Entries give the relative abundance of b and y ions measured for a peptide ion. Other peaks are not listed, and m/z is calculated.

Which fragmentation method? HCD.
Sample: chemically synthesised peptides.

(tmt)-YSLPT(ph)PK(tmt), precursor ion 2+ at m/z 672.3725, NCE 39
376.28|0.19 = y1, 393.23|0.23 = b1, 473.33|1.00 = y2, 480.27|0.50 = b2, 593.35|0.48 = b3, 690.40|0.01 = b4, 751.40|0.01 = y4

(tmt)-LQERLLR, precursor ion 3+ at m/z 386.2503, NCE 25
144.61|0.02 = y2++, 175.12|1.00 = y1, 201.15|0.12 = y3++, 279.20|0.77 = y4++, 288.20|0.49 = y2, 343.25|0.49 = b1, 343.72|0.07 = y5++, 378.73|0.51 = b4++,
401.29|0.50 = y3, 407.75|0.11 = y6++, 435.27|0.26 = b5++, 471.31|0.28 = b2, 491.82|0.61 = b6++, 600.36|0.23 = b3

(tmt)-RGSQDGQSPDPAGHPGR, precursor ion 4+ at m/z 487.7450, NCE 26
175.12|0.06 = y1, 232.14|0.01 = y2, 233.63|0.05 = y4++, 262.14|0.04 = y5++, 297.66|0.04 = y6++, 329.19|0.29 = y3, 346.19|0.46 = y7++, 387.21|0.20 = b5++,
415.72|0.03 = b6++, 452.23|0.03 = y9++, 466.25|0.08 = y4, 479.75|0.20 = b7++, 523.27|0.53 = y5, 588.28|0.01 = y12++, 594.31|0.16 = y6, 629.30|1.00 = b10++,
677.83|0.01 = b11++, 691.36|0.21 = y7, 713.35|0.06 = b12++, 741.86|0.10 = b13++, 773.41|0.02 = b5, 806.39|0.02 = y8, 903.44|0.01 = y9, 958.49|0.02 = b7

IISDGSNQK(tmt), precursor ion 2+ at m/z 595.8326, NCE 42
227.18|0.30 = b2, 376.28|1.00 = y1, 504.33|0.50 = y2, 618.38|0.42 = y3, 705.41|0.19 = y4, 762.43|0.43 = y5, 877.46|0.14 = y6, 964.49|0.60 = y7

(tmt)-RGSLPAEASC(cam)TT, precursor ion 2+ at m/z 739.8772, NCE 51
120.07|0.33 = y1, 221.11|0.13 = y2, 386.27|0.35 = b1, 406.25|0.70 = b6++, 443.29|0.12 = b2, 470.77|1.00 = b7++, 506.29|0.12 = b8++, 530.32|0.35 = b3,
643.41|0.55 = b4, 740.46|0.12 = b5, 811.50|0.34 = b6, 940.54|0.26 = b7

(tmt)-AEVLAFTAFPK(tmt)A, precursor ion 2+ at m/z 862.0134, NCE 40
301.21|0.34 = b1, 430.25|1.00 = b2, 432.26|0.06 = y6++, 447.31|0.11 = y2, 529.32|0.63 = b3, 544.37|0.88 = y3, 642.40|0.48 = b4, 691.43|0.17 = y4,
713.44|0.40 = b5, 762.47|0.05 = y5, 860.51|0.12 = b6, 863.52|0.15 = y6, 961.56|0.07 = b7, 1010.59|0.03 = y7, 1032.59|0.05 = b8, 1179.66|0.02 = b9

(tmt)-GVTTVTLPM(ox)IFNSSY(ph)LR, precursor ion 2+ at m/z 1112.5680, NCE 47
175.12|0.59 = y1, 287.19|1.00 = b1, 288.20|0.15 = y2, 386.26|0.73 = b2, 487.31|0.66 = b3, 531.23|0.11 = y3, 588.36|0.86 = b4, 618.26|0.12 = y4,
687.42|0.48 = b5, 705.30|0.12 = y5, 788.47|0.42 = b6, 819.34|0.05 = y6, 901.56|0.10 = b7, 966.41|0.05 = y7, 1079.49|0.02 = y8

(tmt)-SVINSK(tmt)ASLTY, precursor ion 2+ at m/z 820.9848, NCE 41
182.08|0.06 = y1, 283.13|0.07 = y2, 317.20|1.00 = b1, 416.27|0.94 = b2, 529.35|0.57 = b3, 544.35|0.35 = b6++, 579.87|0.35 = b7++, 623.38|0.56 = b8++,
643.40|0.49 = b4, 679.92|0.10 = b9++, 730.43|0.34 = b5, 911.54|0.15 = y6, 998.57|0.13 = y7, 1112.61|0.11 = y8, 1158.72|0.03 = b7, 1225.70|0.06 = y9,
1324.77|0.04 = y10

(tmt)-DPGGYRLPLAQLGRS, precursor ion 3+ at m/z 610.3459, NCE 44
106.05|0.03 = y1, 262.15|0.02 = y2, 319.17|0.04 = y3, 345.20|1.00 = b1, 432.26|0.09 = y4, 438.23|0.19 = b6++, 442.25|0.03 = b2, 494.77|0.09 = b7++,
499.27|0.11 = b3, 543.30|0.04 = b8++, 556.29|0.33 = b4, 560.32|0.03 = y5, 599.84|0.11 = b9++, 631.35|0.12 = y6, 635.36|0.08 = b10++, 699.39|0.32 = b11++,
719.36|0.08 = b5, 742.92|0.22 = y14++, 744.44|0.10 = y7, 841.49|0.30 = y8, 954.57|0.07 = y9

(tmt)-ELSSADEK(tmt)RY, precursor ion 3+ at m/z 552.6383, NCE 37
182.08|0.38 = y1, 338.18|0.05 = y2, 348.22|0.42 = y3++, 359.21|0.26 = b1, 412.75|0.80 = y4++, 470.26|0.11 = y5++, 472.30|0.16 = b2, 559.33|0.25 = b3,
592.81|0.17 = y8++, 646.36|0.35 = b4, 649.35|0.36 = y9++, 659.87|0.31 = b8++, 717.40|0.17 = b5, 832.42|1.00 = b6, 961.47|0.26 = b7, 1184.61|0.08 = y8

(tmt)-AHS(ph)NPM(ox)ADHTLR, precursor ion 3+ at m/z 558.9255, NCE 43
175.12|0.40 = y1, 219.64|0.16 = b2++, 263.66|0.09 = y4++, 288.20|0.12 = y2, 301.21|0.39 = b1, 303.14|0.04 = b3++, 321.17|0.04 = y5++, 356.69|0.05 = y6++,
360.16|0.06 = b4++, 389.25|0.21 = y3, 408.68|0.02 = b5++, 430.21|0.06 = y7++, 438.27|0.28 = b2, 478.73|0.14 = y8++, 526.31|1.00 = y4, 641.34|0.25 = y5,
712.37|0.59 = y6, 859.41|0.07 = y7, 956.46|0.02 = y8

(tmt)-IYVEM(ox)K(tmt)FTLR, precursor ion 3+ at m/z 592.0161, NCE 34
175.12|1.00 = y1, 288.20|0.10 = y2, 343.25|0.50 = b1, 389.25|0.04 = y3, 447.29|0.07 = y5++, 506.32|0.21 = b2, 520.81|0.23 = y6++, 536.32|0.06 = y4,
585.33|0.05 = y7++, 605.39|0.22 = b3, 619.86|0.21 = b6++, 693.40|0.13 = b7++, 716.40|0.19 = y9++, 734.43|0.21 = b4, 743.92|0.20 = b8++, 800.46|0.20 = b9++